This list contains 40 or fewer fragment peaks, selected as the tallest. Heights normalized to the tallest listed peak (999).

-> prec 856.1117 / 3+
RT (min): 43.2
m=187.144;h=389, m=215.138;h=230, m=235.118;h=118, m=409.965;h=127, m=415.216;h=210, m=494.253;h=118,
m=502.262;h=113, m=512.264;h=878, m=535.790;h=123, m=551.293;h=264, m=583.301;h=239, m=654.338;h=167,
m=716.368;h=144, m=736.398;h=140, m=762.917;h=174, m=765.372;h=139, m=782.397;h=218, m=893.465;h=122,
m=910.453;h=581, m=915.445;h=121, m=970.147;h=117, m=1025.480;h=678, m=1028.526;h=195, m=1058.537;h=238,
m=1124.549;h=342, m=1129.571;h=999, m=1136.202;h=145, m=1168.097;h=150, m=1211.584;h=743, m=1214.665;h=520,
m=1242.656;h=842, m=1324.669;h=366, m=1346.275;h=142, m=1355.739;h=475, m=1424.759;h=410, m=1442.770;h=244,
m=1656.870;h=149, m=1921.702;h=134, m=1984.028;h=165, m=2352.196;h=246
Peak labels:
mz,ion
512.26,y(4)
583.30,y(5) +A
654.34,y(6) +A
782.40,y(7) +Q
910.45,y(9) +GA
1025.48,y(10) +D
1124.55,y(11) +V
1211.58,y(12) +S
1324.67,y(13) +I
2352.20,y(23)
215.14,b(2) +TI
415.22,b(4) +AE
736.40,b(7) +IAH
1058.54,b(10) +QHG
1129.57,b(11) +A
1242.66,b(12) +I
1355.74,b(13) +I
1442.77,b(14) +S
1656.87,b(16) +VD
1984.03,b(20)
494.25,y(4)-H2O
765.37,y(7)-NH3
1424.76,b(14)-H2O
762.92,b(15)-NH3++
187.14,a(2)
1214.67,a(12)
235.12,int PH
Peptide matches:
1. TIAEIAHQHGAIISVDGAQAAPHMK | near certain, 99%
Mass error: +0.4 ppm; Explained intensity: 84%; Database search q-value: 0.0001; Source protein: Probable cysteine desulfurase (csd, P63518); Species: Staphylococcus aureus; Observed mass: 2565.313 Da

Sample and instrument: The analysed material came from Staphylococcus aureus. The study asks how host-mediated stress (acidic pH, neutrophils, murine abscesses) and antibiotic treatment promote antibiotic-tolerant persisters in Staphylococcus aureus. Proteomics of insoluble protein fractions was used to link protein aggregation with dormancy and regrowth. Sample conditions: extract: insoluble protein fraction, trypsin digest. The proteins underwent trypsin digestion. Instrument = Q Exactive.